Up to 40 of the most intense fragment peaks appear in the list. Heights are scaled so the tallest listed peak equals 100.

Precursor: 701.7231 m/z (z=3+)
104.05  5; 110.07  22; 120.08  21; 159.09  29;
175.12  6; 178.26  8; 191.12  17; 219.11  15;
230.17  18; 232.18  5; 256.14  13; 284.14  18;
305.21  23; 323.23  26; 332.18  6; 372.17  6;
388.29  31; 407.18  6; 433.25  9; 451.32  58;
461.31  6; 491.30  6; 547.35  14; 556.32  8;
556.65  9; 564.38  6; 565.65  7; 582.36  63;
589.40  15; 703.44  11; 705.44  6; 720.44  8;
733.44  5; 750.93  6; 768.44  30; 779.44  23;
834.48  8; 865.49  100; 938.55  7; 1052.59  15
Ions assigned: 451.32 [y1+ +K[TMTpro]] | 582.36 [y2+ +M] | 768.44 [y3+ +W] | 865.49 [y4+ +P] | 433.25 [y4++] | 219.11 [b2+ +AF] | 407.18 [b4+ +MG] | 938.55 [b6+ +VK[TMTpro]] | 1052.59 [b7+ +N] | 191.12 [a2+] | 256.14 [internal WP-CO] | 284.14 [internal WP] | 547.35 [internal K[TMTpro]N] | 589.40 [internal GVK[TMTpro]] | 703.44 [internal GVK[TMTpro]N] | 720.44 [internal MGVK[TMTpro]] | 733.44 [internal K[TMTpro]NW] | 104.05 [imm M] | 120.08 [imm F] | 159.09 [imm W] | 305.21 [tag ion]
Best candidate: AFMGVK[TMTpro]NWPWMK[TMTpro]
P(correct): 0.99
Matched intensity: 70%; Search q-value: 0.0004; Order not fixed by the main ion series: A1-F2, M3-G4, V5-K6

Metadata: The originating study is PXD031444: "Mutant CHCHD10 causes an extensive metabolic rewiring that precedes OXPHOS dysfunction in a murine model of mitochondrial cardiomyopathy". organism=Mus musculus. The sample: material: heart. The protease here was trypsin. Run on Orbitrap Fusion Lumos, fragmented with HCD.